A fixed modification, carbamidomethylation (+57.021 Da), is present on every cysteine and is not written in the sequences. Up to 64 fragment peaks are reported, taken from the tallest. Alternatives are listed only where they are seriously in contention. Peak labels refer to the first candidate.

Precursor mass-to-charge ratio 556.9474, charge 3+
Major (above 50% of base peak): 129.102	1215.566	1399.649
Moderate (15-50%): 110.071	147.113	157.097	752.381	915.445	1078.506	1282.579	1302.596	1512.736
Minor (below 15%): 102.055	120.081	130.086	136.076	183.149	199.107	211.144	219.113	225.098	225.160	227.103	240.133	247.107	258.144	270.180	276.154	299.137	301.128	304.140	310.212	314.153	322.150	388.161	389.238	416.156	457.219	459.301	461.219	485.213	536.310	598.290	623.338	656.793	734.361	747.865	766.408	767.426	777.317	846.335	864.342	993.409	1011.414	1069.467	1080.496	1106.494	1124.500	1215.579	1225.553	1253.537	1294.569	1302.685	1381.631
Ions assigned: 147.113 = y1 +K, 276.154 = y2 +E, 389.238 = y3 +L, 536.310 = y4 +F, 623.338 = y5 +S, 752.381 = y6 +E, 915.445 = y7 +Y, 1078.506 = y8 +Y, 1215.566 = y9 +H, 1302.596 = y10 +S, 1399.649 = y11 +P, 1512.736 = y12 +L, 157.097 = b2 +GV, 270.180 = b3 +L, 130.086 = y1-NH3, 258.144 = y2-H2O, 1381.631 = y11-H2O, 747.865 = y12-H2O^2, 129.102 = a2, 183.149 = int LP-CO, 211.144 = int LP, 225.098 = int SH, 301.128 = int HY, 304.140 = int PSH-H2O, 310.212 = int VLP, 322.150 = int PSH, 388.161 = int SHY, 485.213 = int PSHY, 777.317 = int PSHYYE, 102.055 = Imm-E, 110.071 = Imm-H, 120.081 = Imm-F, 136.076 = Imm-Y
Peptide: GVLPSHYYESFLEK
Confidence: confident
PTMs: none
Elemental formula: C79H113N17O23
Calculated mass: 1667.8195 Da
Mass error: +0.5 ppm
Matched intensity: 80%
Cleavages seen: 12 of 13
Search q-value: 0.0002

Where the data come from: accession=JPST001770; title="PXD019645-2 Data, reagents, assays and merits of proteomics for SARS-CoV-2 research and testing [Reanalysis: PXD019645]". The proteins were cleaved with trypsin. The instrument was Orbitrap Fusion Lumos.